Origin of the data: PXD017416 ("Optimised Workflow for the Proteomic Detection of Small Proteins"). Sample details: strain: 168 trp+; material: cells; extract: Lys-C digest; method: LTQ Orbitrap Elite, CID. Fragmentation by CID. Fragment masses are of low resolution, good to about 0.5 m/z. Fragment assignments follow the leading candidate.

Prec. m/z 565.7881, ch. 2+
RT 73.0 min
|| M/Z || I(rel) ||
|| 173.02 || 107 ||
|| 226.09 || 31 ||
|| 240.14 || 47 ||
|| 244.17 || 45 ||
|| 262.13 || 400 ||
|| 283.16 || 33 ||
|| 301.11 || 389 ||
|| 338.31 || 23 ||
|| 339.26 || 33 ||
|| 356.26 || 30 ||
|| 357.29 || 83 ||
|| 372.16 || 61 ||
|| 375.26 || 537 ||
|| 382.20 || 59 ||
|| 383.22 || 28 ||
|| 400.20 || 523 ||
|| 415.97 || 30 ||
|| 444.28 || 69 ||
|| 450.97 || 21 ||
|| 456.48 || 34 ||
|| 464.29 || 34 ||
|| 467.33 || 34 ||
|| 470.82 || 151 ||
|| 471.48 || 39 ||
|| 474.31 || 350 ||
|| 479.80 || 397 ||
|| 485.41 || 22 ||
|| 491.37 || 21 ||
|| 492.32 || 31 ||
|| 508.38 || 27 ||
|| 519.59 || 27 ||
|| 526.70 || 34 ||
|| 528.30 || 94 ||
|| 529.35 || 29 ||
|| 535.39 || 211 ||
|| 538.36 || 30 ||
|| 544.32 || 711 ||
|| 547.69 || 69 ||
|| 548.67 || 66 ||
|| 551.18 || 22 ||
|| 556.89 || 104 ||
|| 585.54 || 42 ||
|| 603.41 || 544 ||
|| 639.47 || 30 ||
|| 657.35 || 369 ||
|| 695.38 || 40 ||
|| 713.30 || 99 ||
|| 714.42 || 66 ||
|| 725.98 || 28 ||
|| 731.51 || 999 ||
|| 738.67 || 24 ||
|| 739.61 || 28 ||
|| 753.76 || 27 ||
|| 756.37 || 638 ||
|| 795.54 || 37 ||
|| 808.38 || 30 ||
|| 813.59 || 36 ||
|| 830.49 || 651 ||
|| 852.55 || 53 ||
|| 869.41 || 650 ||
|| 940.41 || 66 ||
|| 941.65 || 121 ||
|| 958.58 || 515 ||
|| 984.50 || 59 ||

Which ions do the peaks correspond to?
{"262.13": "y2", "375.26": "y3", "474.31": "y4", "603.41": "y5", "731.51": "y6", "830.49": "y7", "958.58": "y8", "479.80": "y8++", "173.02": "b1", "301.11": "b2", "400.20": "b3", "528.30": "b4", "657.35": "b5", "756.37": "b6", "869.41": "b7", "984.50": "b8", "244.17": "y2-H2O", "941.65": "y8-NH3", "470.82": "y8-H2O++", "283.16": "b2-H2O", "382.20": "b3-H2O", "372.16": "a3", "357.29": "y3-H2O or y6-H2O++", "556.89": "p-H2O++", "529.35": "b4 iso1"}

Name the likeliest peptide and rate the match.
1. (+43.01)-EQVQEVLDK, probability 0.90